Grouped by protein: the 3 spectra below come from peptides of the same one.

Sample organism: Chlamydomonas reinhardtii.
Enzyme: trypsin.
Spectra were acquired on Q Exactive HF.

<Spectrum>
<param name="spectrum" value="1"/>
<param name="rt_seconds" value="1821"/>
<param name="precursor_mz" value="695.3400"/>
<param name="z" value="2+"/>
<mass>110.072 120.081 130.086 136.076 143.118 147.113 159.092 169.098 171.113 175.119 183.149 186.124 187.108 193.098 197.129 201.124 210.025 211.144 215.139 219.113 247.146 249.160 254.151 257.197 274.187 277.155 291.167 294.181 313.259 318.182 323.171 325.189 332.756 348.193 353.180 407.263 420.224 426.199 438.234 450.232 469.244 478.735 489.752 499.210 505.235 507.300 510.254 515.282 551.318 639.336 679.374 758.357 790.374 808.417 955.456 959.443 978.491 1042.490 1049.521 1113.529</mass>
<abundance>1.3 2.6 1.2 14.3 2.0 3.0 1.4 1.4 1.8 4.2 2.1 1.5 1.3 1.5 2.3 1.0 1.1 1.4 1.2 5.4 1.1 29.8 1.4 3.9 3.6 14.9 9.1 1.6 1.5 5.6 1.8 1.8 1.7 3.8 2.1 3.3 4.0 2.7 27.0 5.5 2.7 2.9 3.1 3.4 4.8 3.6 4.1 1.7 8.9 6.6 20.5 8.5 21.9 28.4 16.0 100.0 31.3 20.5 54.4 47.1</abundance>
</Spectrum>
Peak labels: 147.113: y_1+ +K | 291.167: y_3+ +SG | 438.234: y_4+ +F | 551.318: y_5+ +I | 679.374: y_7+ +GA | 808.417: y_8+ +E | 955.456: y_9+ +M[+15.9949] | 1042.490: y_10+ +S | 1113.529: y_11+ +A | 277.155: b_2+ +YL | 348.193: b_3+ +A | 130.086: y_1-NH3+ | 186.124: y_2-H2O+ | 187.108: y_2-NH3+ | 420.224: y_4-H2O+ | 978.491: y_10-CH4SO+ | 1049.521: y_11-CH4SO+ | 249.160: a_2+ | 120.081: immonium F | 136.076: immonium Y
Match: YLASM[+15.9949]EGAIFSGK
ID confidence: 0.99
Other candidates: none close

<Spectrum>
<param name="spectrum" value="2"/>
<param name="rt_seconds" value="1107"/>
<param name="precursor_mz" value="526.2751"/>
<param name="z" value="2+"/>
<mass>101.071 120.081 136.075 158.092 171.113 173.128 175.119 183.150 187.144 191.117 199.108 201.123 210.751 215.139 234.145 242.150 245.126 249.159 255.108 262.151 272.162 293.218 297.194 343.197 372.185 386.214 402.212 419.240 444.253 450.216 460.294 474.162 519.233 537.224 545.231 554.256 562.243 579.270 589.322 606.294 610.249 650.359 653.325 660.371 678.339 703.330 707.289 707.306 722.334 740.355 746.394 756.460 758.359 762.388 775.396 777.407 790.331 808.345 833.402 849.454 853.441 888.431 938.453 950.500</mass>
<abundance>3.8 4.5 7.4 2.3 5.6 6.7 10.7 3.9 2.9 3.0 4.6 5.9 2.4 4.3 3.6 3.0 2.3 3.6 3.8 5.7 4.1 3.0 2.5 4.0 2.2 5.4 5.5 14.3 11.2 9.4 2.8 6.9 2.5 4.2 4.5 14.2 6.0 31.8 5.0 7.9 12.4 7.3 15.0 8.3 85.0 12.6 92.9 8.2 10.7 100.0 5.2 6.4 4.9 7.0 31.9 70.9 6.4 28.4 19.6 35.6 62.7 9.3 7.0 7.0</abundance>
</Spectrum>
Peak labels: 175.119: y_1+ +R | 262.151: y_2+ +S | 554.256: y_4+ +YE | 653.325: y_5+ +V | 740.355: y_6+ +S | 853.441: y_7+ +L | 950.500: y_8+ +P | 199.108: b_2+ +TP | 158.092: y_1-NH3+ | 245.126: y_2-NH3+ | 171.113: a_2+ | 136.075: immonium Y
Match: TPLSVYESR
ID confidence: 0.99
Other candidates: none close

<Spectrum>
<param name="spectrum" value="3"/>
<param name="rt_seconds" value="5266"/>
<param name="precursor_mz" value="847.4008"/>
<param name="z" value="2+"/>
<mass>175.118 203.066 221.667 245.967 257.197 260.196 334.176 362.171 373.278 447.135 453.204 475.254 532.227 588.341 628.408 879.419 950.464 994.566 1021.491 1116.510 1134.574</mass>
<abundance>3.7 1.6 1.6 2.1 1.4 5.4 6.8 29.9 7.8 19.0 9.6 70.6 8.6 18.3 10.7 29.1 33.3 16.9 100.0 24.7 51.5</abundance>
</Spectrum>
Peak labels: 175.118: y_1+ +R | 879.419: y_7+ | 950.464: y_8+ +A | 1021.491: y_9+ +A | 1134.574: y_10+ +I | 203.066: b_2+ +SD | 447.135: b_4+ +ED
Match: SDEDIIAATMTELER
ID confidence: 0.99
Other candidates: none close

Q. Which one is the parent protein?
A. Phytoene dehydrogenase (PDS, Q6J213).

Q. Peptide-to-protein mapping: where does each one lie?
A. SDEDIIAATMTELER (431-445), TPLSVYESR (468-476), YLASMEGAIFSGK (504-516).

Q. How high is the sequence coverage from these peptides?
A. Residue count: 37 covered of 564 total (7%).